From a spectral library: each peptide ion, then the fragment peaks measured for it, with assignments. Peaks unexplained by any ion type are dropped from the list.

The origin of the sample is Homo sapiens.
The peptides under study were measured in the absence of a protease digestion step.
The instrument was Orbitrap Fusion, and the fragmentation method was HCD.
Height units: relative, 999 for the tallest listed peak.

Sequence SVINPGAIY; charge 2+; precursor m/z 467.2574
86.10  783 "imm(L/I)";
136.08  684 "imm(Y)";
155.08  70 "int PG";
159.11  416 "a(2)";
182.08  999 "y(1)";
187.11  238 "b(2)";
212.11  72 "int NP";
226.12  313 "int PGA";
228.14  138 "int IN";
269.13  44 "int NPG";
295.17  98 "y(2)";
339.20  230 "int PGAI";
340.16  130 "int NPGA";
414.24  56 "b(4)";
520.27  78 "y(5)";
551.29  38 "b(6)-NH3";
568.31  72 "b(6)";
621.34  69 "b(7)-H2O";
622.32  174 "b(7)-NH3";
639.35  209 "b(7)";
735.41  35 "b(8)-NH3";
752.43  37 "b(8)"
Confidence: high, 98%

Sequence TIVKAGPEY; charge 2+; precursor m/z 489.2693
84.05  21 "imm(E-H2O)";
86.10  77 "imm(L/I)";
136.08  80 "imm(Y)";
182.08  120 "y(1)";
187.14  999 "a(2)";
215.14  178 "b(2)";
227.10  44 "int PE";
228.17  14 "int VK";
284.12  26 "int GPE";
293.11  25 "y(2)-H2O";
355.16  48 "int AGPE";
382.21  14 "y(7)++";
390.16  19 "y(3)-H2O";
408.18  74 "y(3)";
465.20  43 "y(4)";
536.24  38 "y(5)";
664.33  85 "y(6)";
745.39  28 "y(7)-H2O";
763.40  524 "y(7)";
796.45  22 "b(8)"
Confidence: high, 99%